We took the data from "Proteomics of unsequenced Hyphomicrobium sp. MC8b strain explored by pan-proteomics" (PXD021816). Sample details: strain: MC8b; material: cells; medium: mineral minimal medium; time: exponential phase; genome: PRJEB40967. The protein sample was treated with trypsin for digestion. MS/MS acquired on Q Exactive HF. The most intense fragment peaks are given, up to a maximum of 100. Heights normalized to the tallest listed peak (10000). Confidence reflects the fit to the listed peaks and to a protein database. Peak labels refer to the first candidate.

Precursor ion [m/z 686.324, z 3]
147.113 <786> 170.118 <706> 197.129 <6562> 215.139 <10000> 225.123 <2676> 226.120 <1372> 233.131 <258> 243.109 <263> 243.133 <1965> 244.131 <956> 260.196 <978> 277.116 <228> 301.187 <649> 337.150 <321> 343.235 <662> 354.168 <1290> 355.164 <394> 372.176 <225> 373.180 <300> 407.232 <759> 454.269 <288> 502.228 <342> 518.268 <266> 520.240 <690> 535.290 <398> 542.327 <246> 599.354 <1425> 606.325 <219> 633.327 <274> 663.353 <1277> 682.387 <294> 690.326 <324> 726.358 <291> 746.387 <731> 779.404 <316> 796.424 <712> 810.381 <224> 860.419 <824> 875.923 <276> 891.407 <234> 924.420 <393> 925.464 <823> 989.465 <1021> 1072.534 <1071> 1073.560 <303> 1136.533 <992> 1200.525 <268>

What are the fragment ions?
147.113 = y1, 260.196 = y2, 407.232 = y3, 535.290 = y4, 606.325 = y5, 663.353 = y6, 810.381 = y7, 924.420 = y8, 1200.525 = y10, 243.133 = b2, 372.176 = b3, 343.235 = y3-64, 518.268 = y4-17, 542.327 = y5-64, 599.354 = y6-64, 746.387 = y7-64, 989.465 = y9-64, 1136.533 = y10-64, 225.123 = b2-18, 354.168 = b3-18, 215.139 = a2, 244.131 = int(DK), 277.116 = int(FE), 520.240 = int(EDKF)

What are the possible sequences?
EIELEDKFENM[Oxidation]GAQM[Oxidation]LK
P(correct): 99%

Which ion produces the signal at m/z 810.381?
m/z: 810.381 | Ion: y7 | Description: the last 7 residues (MGAQMLK), charge 1+

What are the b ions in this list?
b2 and b3.

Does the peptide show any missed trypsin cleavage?
Number missed: 1, directly after K7.